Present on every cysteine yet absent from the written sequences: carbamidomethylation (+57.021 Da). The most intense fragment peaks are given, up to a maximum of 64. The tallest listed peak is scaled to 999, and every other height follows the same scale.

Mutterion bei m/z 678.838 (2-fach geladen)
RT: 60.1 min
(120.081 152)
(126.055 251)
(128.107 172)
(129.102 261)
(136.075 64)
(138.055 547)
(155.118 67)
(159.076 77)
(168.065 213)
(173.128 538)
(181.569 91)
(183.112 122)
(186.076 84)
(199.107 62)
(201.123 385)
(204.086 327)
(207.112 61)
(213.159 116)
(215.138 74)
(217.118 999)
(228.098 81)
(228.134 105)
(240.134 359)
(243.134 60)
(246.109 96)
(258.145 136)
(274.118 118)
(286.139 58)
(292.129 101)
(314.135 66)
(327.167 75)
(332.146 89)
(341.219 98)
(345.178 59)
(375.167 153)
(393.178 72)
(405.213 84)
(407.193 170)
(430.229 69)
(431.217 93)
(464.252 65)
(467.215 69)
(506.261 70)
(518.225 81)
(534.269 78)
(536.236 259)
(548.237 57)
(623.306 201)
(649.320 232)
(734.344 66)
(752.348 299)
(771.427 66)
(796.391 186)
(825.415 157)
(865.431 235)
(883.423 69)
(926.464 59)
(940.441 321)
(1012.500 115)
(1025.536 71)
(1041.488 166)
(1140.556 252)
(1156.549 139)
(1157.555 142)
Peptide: VTGSFIEKYDPT
Estimated confidence: near certain
Other contenders: none found
Molecular formula: C62H93N13O21; Calculated mass: 1355.6609 Da; Bond coverage: 8 of 11; Peptide ends: one end was not made by the enzyme; Residues the ladder does not order: V1-T2, K8-Y9, P11-T12
Annotated peaks: 120.081 is immonium F; 136.075 is immonium Y; 159.076 is int TG; 173.128 is a2; 183.112 is b2-H2O; 199.107 is y2-H2O; 201.123 is b2; 215.138 is int IE-CO; 217.118 is y2; 228.098 is int TGS-H2O; 240.134 is b3-H2O; 243.134 is int IE; 246.109 is int TGS; 258.145 is b3; 274.118 is int GSF-H2O; 292.129 is int GSF; 314.135 is y3-H2O; 327.167 is b4-H2O; 332.146 is y3; 345.178 is b4; 393.178 is int TGSF; 405.213 is int GSFI; 407.193 is int KYD; 536.236 is int EKYD; 623.306 is y5; 734.344 is y6-H2O; 752.348 is y6; 865.431 is y7; 1012.500 is y8; 1025.536 is b9; 1140.556 is b10; 1156.549 is y10; 1157.555 is y10 M+1

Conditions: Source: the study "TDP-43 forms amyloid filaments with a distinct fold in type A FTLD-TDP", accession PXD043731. Sample organism: Homo sapiens. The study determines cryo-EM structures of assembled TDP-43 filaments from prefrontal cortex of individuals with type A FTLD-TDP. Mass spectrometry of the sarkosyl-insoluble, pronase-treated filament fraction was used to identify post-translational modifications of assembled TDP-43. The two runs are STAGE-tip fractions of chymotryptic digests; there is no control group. Digested with chymotrypsin. Spectra from Orbitrap Eclipse, fragmentation method HCD.